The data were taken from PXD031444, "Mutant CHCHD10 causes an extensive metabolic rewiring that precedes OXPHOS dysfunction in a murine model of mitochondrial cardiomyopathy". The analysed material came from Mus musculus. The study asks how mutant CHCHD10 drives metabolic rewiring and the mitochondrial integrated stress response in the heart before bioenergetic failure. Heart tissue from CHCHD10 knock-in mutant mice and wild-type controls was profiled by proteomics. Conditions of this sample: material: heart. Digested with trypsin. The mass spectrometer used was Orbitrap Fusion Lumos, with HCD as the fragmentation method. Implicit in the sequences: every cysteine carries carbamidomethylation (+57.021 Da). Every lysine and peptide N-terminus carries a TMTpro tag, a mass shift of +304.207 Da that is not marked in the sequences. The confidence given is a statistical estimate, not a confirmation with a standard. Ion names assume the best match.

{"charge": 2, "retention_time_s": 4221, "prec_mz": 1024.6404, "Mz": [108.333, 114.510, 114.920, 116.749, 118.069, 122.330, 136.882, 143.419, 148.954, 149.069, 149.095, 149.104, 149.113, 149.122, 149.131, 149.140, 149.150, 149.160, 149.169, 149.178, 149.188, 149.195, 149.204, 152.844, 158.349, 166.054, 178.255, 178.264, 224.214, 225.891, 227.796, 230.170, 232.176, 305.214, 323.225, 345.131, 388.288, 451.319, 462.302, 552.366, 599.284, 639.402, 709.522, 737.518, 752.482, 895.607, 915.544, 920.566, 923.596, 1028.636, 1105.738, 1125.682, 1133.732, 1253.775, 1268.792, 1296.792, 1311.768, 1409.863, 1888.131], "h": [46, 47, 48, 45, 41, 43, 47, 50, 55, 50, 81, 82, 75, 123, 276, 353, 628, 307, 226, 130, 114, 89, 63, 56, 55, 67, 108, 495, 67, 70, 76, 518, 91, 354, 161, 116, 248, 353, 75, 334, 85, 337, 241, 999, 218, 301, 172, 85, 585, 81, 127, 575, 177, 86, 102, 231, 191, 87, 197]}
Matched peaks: y1 at 451.319, y2 at 552.366, y3 at 639.402, y4 at 752.482, y5 at 915.544, y6 at 1028.636, y7 at 1125.682, y8 at 1311.768, b1 at 737.518, b2 at 923.596, b4 at 1133.732, b5 at 1296.792, b6 at 1409.863, a1 at 709.522, a2 at 895.607, a4 at 1105.738, a5 at 1268.792, whole tag at 305.214
Possible identities:
* KWPLYLSTK - confident, 99%
Modifications: only the fixed ones
Elemental formula: C80[13C]21H161N15[15N]6O22
Precursor mass error: +0.5 ppm
Matched intensity: 49%
Bonds covered: 8 of 8
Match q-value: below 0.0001
Source protein: Isocitrate dehydrogenase [NADP], mitochondrial (Idh2, P54071)
Location: 243-251
Organism: Mus musculus
Order not fixed by the main ion series: none